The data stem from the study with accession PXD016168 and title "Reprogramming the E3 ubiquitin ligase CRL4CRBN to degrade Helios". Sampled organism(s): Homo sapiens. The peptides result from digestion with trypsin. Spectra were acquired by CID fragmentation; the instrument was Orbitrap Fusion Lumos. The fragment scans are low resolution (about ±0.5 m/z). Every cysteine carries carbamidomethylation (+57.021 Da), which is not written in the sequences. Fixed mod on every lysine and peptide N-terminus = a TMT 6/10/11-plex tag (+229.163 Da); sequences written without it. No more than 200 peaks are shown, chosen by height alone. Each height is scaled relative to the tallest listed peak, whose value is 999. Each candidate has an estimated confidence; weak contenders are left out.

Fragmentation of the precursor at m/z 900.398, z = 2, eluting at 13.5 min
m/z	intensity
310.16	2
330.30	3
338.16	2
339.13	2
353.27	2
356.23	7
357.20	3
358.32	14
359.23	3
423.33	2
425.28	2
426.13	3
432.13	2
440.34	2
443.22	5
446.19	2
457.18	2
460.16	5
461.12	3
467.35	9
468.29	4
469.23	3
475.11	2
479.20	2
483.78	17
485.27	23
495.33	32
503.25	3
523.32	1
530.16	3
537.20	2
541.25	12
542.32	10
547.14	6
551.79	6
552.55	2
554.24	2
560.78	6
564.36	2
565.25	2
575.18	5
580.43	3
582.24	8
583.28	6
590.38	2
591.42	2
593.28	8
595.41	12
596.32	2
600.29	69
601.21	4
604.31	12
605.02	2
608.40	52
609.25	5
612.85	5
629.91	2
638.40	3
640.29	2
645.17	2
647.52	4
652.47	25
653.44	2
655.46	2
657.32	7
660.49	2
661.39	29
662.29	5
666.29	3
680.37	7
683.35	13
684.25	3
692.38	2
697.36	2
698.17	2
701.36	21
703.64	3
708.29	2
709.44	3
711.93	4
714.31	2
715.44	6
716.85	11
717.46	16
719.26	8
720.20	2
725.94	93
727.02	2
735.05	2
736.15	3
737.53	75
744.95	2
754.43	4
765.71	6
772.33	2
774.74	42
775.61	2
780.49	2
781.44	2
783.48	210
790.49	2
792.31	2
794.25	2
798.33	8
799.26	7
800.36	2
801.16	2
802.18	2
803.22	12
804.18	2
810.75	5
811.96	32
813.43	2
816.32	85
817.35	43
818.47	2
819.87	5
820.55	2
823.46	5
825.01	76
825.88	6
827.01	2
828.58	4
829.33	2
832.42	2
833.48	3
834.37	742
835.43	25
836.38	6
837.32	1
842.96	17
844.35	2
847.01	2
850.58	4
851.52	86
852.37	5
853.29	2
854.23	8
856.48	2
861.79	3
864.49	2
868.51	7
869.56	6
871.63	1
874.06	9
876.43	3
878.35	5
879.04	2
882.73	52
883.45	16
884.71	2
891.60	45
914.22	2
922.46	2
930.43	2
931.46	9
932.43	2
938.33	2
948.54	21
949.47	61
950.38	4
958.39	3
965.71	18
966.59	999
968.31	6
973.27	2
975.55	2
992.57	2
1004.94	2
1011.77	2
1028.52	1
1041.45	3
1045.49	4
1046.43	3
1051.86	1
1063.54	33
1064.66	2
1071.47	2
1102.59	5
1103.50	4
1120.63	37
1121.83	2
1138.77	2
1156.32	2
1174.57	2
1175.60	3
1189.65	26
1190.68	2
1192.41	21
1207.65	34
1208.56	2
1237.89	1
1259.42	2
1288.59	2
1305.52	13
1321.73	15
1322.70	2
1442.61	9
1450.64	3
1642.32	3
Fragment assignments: 495.33 is b2, 608.40 is b3, 609.25 is b3 M+1, 661.39 is b10(2+), 725.94 is b11(2+), 737.53 is b4, 783.48 is b12(2+), 816.32 is y8-H2O, 834.37 is y8, 835.43 is y8 M+1, 851.52 is b5, 852.37 is b5 M+1, 891.60 is prec-H2O(2+), 948.54 is b6-H2O, 966.59 is b6, 1120.63 is b8, 1121.83 is b8 M+1, 1189.65 is b9-H2O, 1192.41 is y11, 1207.65 is b9, 1208.56 is b9 M+1
Match: QHLENDPGSNEDTD
Chance of being right: 99%
Modified residues: only the fixed ones; Chemical formula: C69[13C]4H111N20[15N]O32; Monoisotopic mass: 1798.7809 Da; Matched intensity: 69%; Bond coverage: 10 of 13; From protein: Thioredoxin-like protein 1 (TXNL1, O43396); Neutral mass: 1798.781 Da; Peptide ends: one end was not made by the enzyme